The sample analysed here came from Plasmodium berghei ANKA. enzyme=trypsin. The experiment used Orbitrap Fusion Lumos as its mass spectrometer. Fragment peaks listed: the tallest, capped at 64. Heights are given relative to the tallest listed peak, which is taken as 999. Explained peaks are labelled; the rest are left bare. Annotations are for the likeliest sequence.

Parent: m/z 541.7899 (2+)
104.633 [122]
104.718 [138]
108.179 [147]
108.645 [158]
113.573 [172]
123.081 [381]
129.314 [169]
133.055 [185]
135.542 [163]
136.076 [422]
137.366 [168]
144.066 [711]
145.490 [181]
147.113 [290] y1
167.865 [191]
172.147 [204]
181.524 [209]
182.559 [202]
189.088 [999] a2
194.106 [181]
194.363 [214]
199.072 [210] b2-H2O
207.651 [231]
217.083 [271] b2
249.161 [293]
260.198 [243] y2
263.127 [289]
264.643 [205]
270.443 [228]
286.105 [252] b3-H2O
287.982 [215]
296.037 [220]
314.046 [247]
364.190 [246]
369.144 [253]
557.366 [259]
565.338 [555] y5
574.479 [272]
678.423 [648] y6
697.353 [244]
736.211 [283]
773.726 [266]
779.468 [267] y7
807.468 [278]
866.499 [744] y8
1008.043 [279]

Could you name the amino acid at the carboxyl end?
K (lysine).

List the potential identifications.
DTSTLGTFLK [99%]

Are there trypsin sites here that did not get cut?
None were missed.

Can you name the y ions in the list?
y1, y2, y5, y6, y7 and y8.